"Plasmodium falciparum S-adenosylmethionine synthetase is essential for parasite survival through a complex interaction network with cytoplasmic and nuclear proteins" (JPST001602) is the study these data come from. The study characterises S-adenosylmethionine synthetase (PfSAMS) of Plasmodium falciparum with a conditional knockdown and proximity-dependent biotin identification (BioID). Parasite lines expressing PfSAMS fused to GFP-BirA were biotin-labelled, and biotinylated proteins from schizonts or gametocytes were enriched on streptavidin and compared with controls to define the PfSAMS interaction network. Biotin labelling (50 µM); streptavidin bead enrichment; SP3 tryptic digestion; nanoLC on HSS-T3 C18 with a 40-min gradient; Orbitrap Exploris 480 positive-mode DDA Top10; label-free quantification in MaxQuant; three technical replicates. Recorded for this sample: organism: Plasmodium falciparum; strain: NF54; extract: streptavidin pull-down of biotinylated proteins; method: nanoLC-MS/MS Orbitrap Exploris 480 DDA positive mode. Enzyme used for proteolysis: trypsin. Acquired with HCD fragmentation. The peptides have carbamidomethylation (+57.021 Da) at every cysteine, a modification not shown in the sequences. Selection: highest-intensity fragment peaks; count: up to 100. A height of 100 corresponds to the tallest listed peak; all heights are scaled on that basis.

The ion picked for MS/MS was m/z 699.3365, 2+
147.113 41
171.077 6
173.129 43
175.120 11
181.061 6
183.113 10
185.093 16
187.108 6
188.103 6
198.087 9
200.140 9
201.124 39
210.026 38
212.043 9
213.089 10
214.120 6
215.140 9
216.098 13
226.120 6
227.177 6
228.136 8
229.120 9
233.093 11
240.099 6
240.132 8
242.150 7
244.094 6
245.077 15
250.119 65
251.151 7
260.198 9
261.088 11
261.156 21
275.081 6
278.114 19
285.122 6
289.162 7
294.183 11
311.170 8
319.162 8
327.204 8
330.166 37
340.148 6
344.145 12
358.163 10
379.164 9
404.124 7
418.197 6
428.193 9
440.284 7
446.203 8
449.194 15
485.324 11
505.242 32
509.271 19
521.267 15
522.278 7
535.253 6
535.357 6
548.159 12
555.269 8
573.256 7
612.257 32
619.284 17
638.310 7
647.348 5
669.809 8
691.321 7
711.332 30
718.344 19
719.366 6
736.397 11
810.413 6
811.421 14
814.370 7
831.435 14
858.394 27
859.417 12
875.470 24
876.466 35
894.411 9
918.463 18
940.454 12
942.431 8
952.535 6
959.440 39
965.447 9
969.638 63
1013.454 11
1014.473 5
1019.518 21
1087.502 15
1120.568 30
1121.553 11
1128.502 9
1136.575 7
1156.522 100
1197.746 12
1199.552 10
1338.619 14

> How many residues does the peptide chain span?
The peptide has 12 residues.

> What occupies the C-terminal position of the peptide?
Lysine, K.

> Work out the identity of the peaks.
147.11 is y1; 250.12 is a2; 261.09 is b2-NH3; 278.11 is b2; 319.16 is y3; 327.20 is internal-IVN; 379.16 is b3; 505.24 is y4; 619.28 is y5; 831.44 is y7; 918.46 is y8; 1019.52 is y9; 1120.57 is y10

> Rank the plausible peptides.
NYTTSIVNWGDK
Reliability: 90%
Close rivals: none found

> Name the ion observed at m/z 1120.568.
The ion y10 accounts for m/z 1120.568: the last 10 residues (TTSIVNWGDK), charge 1+.

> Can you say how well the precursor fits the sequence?
theoretical_mz=699.3384; error=-2.8 ppm.